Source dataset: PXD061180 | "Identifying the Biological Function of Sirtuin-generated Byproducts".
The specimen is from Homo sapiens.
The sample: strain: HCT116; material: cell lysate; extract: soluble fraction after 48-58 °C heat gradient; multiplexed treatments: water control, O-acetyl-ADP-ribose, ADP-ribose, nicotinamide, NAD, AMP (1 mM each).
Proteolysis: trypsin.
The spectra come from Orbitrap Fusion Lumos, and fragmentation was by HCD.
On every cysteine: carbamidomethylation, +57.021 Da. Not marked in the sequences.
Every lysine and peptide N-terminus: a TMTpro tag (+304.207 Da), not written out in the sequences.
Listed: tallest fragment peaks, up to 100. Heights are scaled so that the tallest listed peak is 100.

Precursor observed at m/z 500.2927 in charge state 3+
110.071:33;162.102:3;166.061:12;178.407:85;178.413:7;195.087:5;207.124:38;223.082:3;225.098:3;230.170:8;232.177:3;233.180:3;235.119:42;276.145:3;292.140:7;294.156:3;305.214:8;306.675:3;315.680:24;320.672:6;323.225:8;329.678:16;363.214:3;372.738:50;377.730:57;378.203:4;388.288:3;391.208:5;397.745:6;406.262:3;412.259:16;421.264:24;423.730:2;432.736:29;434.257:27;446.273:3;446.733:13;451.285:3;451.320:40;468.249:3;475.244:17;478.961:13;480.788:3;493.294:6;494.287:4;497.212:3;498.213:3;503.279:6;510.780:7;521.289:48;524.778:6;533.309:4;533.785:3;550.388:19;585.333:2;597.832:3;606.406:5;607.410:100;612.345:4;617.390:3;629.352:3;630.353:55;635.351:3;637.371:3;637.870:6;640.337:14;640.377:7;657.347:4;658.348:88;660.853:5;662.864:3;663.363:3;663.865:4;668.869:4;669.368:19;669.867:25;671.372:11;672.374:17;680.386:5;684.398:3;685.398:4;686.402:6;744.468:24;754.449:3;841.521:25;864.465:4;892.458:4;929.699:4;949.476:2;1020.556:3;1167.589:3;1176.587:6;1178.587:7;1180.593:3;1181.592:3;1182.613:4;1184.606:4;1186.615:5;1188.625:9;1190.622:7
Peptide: ESHPHGVK
How sure: 0.99
Modifications: only the fixed ones; Elemental formula: C54[13C]14H109N15[15N]4O18; Calculated monoisotopic mass: 1497.8549 Da; Precursor error: +0.9 ppm; Intensity explained: 58%; Cleavages seen: 7 of 7; Neutral mass: 1497.856 Da
Marked peaks: {"y1": 451.320, "y2": 550.388, "y3": 607.410, "y4": 744.468, "y4^2": 372.738, "y5": 841.521, "y5^2": 421.264, "y7^2": 533.309, "b1": 434.257, "b2": 521.289, "b3": 658.348, "b3^2": 329.678, "b4^2": 378.203, "b5": 892.458, "b5^2": 446.733, "b6": 949.476, "b6^2": 475.244, "b7^2": 524.778, "b2-18": 503.279, "b3-18": 640.337, "b3-18^2": 320.672, "a1": 406.262, "a2": 493.294, "a3": 630.353, "a5": 864.465, "prec-18^3": 494.287, "int HG": 195.087, "int HP-28": 207.124, "int SH": 225.098, "int HP": 235.119, "int PHG": 292.140, "int HGV": 294.156, "int PHGV": 391.208, "imm H": 110.071, "intact tag": 305.214}